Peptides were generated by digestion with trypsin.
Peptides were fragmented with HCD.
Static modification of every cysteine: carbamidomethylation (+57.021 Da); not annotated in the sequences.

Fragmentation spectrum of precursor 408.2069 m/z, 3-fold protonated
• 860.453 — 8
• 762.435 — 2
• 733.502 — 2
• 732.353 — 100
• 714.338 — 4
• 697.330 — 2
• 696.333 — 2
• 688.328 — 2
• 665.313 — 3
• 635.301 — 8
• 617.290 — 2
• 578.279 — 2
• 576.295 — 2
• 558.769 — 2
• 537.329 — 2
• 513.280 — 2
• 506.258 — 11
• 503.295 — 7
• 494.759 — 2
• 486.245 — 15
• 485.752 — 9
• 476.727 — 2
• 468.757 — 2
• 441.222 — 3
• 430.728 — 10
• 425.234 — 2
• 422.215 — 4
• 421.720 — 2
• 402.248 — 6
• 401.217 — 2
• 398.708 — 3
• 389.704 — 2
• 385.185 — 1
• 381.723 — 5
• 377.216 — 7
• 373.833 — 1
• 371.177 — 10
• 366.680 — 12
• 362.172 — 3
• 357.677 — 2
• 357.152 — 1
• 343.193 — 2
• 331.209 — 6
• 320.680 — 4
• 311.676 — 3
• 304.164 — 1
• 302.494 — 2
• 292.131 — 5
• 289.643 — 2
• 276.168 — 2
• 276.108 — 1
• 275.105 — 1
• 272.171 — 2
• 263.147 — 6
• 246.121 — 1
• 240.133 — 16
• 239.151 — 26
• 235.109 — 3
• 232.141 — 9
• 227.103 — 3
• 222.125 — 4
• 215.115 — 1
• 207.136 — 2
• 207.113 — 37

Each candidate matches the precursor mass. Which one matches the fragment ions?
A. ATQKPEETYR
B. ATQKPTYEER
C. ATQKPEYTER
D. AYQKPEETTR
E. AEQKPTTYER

D: AYQKPEETTR.

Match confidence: 99%
Identified fragments: 207.113 = a(2) | 227.103 = int. PE | 235.109 = b(2) | 276.168 = y(2) | 292.131 = int. YQ | 357.677 = y(6)-H2O++ | 366.680 = y(6)++ | 377.216 = y(3) | 421.720 = y(7)-H2O++ | 422.215 = y(7)-NH3++ | 430.728 = y(7)++ | 485.752 = y(8)-H2O++ | 486.245 = y(8)-NH3++ | 494.759 = y(8)++ | 506.258 = y(4) | 576.295 = y(9)++ | 617.290 = y(5)-H2O | 635.301 = y(5) | 714.338 = y(6)-H2O | 732.353 = y(6) | 860.453 = y(7)